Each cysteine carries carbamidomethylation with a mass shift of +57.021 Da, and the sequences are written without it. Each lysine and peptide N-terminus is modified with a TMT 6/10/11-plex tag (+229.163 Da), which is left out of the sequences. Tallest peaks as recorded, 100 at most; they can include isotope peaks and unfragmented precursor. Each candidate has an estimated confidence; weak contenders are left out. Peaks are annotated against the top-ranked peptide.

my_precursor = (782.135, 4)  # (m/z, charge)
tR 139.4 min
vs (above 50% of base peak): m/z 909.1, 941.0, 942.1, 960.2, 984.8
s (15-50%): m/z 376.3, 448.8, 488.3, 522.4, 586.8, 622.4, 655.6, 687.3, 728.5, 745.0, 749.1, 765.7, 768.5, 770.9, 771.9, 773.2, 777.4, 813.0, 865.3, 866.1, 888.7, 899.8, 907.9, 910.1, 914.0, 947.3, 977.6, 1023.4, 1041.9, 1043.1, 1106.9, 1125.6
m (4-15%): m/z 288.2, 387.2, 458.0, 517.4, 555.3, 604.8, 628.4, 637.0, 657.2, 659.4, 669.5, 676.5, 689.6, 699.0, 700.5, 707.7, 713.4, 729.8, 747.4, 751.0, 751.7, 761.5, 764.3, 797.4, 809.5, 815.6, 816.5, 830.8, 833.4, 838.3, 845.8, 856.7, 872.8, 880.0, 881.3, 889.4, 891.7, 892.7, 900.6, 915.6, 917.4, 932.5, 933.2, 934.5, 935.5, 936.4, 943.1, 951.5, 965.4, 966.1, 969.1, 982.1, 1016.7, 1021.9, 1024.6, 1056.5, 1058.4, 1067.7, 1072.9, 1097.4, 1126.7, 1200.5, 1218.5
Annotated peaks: {"288.2": "y2", "387.2": "y3", "488.3": "y4", "728.5": "b5", "777.4": "y6", "797.4": "b6-H2O", "813.0": "y14++", "815.6": "b6", "816.5": "b6 isotope", "909.1": "b15++", "977.6": "y17++", "1023.4": "y8", "1024.6": "y8 isotope", "1041.9": "y18++", "1097.4": "y19-H2O++", "1125.6": "b19++"}
Proposed sequence: AENIASVEEAEEDLSGTQFVCETVIR, 0.99
Molecular formula: C129[13C]4H214N33[15N]O50S; Monoisotopic mass: 3124.5073 Da; Share of listed intensity explained: 17%; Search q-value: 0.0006; Protein match: Next to BRCA1 gene 1 protein (NBR1, Q14596); Protein positions: 630-655; Taxon: Homo sapiens; Precursor neutral mass: 3124.511 Da; Stretches of unproven order: A1-A5, V7-E8, A10-E12, D13-S15, G16-Q18, C21-E22, I25-R26

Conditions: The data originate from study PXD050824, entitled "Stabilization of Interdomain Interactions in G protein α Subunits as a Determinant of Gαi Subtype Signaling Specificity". Sample: Homo sapiens. On-bead tryptic digestion of proximity-labeled proteins, TMT 11-plex labeling, high-pH reversed-phase fractionation into eight fractions; nanoLC C18 50 cm, Orbitrap Fusion with multinotch SPS-MS3 quantitation. Proteins were cut into peptides with trypsin. The mass spectrometer used was Orbitrap Fusion, with CID as the fragmentation method. Low-resolution MS/MS; allow 0.5 m/z on fragment masses.